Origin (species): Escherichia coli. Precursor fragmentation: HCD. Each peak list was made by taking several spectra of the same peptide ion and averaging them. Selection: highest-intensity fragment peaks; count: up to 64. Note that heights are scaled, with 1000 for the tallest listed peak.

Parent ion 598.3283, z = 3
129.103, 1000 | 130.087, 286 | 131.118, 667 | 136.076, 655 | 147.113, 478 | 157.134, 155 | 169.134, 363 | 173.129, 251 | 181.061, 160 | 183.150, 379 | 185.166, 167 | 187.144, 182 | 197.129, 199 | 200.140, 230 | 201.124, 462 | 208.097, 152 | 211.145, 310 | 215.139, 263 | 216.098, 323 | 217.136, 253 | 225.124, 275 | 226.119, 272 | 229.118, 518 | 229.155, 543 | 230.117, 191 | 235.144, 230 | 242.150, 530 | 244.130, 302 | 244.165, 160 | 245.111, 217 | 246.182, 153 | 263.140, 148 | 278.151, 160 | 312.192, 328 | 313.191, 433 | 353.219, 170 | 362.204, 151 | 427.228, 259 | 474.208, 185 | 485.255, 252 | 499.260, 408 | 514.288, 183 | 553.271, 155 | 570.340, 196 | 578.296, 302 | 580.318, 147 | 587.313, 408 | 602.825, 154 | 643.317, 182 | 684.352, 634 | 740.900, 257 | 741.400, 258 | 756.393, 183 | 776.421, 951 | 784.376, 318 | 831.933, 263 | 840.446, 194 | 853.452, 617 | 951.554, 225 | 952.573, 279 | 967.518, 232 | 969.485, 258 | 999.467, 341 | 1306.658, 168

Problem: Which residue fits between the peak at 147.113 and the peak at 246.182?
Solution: The gap comes to 99.069. The residue that fits is valine (V), residue mass 99.068.

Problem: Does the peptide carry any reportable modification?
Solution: No, nothing to report.

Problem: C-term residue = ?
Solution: It is lysine (K).

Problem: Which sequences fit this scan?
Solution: LQALYLREQGFNNVK, probability 99%

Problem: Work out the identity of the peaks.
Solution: 129.103 -> y1-H2O; 130.087 -> y1-NH3; 136.076 -> Y immonium; 147.113 -> y1; 225.124 -> b2-NH3; 229.155 -> y2-NH3; 242.150 -> b2; 246.182 -> y2; 313.191 -> b3; 602.825 -> y10^2+; 684.352 -> y11^2+; 740.900 -> y12^2+; 741.400 -> y12^2+ M+1; 776.421 -> y13^2+; 831.933 -> y14-NH3^2+; 840.446 -> y14^2+

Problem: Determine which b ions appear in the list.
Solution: b2 and b3.

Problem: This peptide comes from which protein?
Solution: tRNA sulfurtransferase (thiI, P77718), residues 464 to 478.